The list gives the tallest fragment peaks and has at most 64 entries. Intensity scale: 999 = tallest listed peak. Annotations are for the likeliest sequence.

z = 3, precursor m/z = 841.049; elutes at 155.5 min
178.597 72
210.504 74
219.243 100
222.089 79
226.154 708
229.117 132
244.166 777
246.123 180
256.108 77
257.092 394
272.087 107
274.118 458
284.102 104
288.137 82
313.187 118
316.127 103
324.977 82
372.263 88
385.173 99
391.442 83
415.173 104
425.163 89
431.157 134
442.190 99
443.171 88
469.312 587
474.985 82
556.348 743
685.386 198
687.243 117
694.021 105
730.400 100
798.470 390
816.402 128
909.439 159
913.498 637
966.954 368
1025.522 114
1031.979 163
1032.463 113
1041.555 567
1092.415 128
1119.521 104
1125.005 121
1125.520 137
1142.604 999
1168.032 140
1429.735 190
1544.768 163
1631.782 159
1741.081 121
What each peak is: {"y2": 244.166, "y3": 372.263, "y4": 469.312, "y5": 556.348, "y6": 685.386, "y7": 798.470, "y8": 913.498, "y9": 1041.555, "y10": 1142.604, "y12": 1429.735, "y13": 1544.768, "y14": 1631.782, "y14++": 816.402, "y15++": 909.439, "y16++": 966.954, "y19++": 1168.032, "b2": 274.118, "b8": 1092.415, "y2-H2O": 226.154, "b2-H2O": 256.108, "b3-H2O": 442.190, "a2": 246.123, "internal DL": 229.117, "internal C[Propionamide]L": 288.137, "internal SPK": 313.187, "internal WE": 316.127, "internal WED": 431.157}
Leading candidate: WSWEDWSDC[Propionamide]LTQDLESPKPK
Confidence: likely
Other possibilities: n/a
Precursor neutral mass: 2520.125 Da

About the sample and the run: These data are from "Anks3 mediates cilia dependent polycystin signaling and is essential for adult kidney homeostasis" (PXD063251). The sample originates from Mus musculus. Recorded for this sample: strain: Pkd1 flox/flox; Pax8rtTA; TetOCre; material: primary kidney cell culture; extract: anti-Anks3 immunoprecipitate, 75 kDa gel band. Digestion was done with trypsin. The instrument used was Q Exactive Plus.